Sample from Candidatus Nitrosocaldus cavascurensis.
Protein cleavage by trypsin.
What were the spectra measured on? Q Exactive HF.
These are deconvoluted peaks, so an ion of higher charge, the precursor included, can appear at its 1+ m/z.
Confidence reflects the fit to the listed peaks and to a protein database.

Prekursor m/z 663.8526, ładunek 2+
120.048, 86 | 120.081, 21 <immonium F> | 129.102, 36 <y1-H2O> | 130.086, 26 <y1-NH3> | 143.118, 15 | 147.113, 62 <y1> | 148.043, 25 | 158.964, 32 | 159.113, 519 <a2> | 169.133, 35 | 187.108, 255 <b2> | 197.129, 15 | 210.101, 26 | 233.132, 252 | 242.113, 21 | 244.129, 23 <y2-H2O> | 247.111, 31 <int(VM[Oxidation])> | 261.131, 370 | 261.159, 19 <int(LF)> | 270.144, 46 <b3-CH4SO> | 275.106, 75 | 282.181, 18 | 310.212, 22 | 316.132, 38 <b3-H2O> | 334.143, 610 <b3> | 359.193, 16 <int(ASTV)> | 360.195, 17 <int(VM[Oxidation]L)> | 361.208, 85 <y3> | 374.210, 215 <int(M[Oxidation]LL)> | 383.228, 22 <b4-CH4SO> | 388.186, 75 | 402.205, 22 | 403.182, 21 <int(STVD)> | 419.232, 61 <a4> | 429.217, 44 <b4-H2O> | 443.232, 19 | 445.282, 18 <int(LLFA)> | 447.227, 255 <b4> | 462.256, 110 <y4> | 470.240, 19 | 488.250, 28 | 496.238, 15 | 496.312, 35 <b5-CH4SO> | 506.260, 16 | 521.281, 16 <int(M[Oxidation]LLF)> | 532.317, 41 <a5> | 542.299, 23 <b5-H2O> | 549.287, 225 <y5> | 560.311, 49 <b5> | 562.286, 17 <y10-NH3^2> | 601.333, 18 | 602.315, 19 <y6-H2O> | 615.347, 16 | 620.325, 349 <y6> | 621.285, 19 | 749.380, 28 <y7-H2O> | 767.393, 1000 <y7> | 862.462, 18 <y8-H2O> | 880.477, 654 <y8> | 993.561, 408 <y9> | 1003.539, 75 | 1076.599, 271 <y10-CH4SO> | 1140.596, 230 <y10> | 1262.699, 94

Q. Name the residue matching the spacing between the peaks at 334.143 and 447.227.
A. The observed gap, 113.084, agrees with the residue mass of leucine or isoleucine (L/I), 113.084.

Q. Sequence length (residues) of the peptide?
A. The peptide is 12 residues long.

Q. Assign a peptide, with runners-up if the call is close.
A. SVM[Oxidation]LLFASTVDK (confidence 0.99)

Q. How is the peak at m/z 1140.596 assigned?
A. The peak at m/z 1140.596 is the ion y10, which here means the last 10 residues (MLLFASTVDK), charge 1+.